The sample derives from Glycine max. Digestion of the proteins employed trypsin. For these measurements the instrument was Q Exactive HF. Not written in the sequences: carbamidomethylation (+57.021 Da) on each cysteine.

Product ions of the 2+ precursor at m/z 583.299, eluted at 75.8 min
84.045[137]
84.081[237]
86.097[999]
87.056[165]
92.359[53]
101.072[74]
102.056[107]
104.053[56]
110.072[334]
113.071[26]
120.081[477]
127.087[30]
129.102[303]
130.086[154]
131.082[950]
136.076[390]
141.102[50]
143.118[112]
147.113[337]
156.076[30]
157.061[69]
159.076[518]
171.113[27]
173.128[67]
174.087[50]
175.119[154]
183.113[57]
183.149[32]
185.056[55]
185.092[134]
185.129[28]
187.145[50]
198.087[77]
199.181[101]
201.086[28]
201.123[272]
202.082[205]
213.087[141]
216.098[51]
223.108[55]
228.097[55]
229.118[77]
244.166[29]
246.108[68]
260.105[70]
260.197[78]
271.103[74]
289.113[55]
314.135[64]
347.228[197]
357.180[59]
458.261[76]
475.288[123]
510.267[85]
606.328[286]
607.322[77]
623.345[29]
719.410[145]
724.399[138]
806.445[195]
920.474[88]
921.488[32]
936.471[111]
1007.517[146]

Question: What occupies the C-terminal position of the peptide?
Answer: K = lysine.

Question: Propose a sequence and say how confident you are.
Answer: SASNSLMQSLK
Probability: 99%

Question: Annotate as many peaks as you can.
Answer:
84.05	imm. Q-NH3
84.08	imm. K-NH3
86.10	imm. L/I
87.06	imm. N
101.07	imm. Q
104.05	imm. M
129.10	y1-H2O
130.09	y1-NH3
131.08	a2
147.11	y1
159.08	b2
173.13	int(SL-CO)
174.09	int(SN-CO)
183.11	int(SL-H2O)
198.09	int(QS-H2O)
201.12	int(SL)
202.08	int(SN)
216.10	int(QS)
228.10	b3-H2O
246.11	b3
260.11	int(MQ)
260.20	y2
271.10	int(SNS-H2O)
289.11	int(SNS)
347.23	y3
458.26	y4-NH3
475.29	y4
606.33	y5
719.41	y6
806.45	y7
1007.52	y9

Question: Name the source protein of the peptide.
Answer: Uncharacterized protein (LOC100803217, I1MT80), residues 4 to 14.

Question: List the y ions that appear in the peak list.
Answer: y1, y2, y3, y4, y5, y6, y7 and y9.

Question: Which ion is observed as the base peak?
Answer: The signal at m/z 86.097 is annotated imm. L/I: the immonium ion of leucine or isoleucine.

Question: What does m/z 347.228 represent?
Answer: The peak at m/z 347.228 is assigned to y3, which represents the last 3 residues (SLK), charge 1+.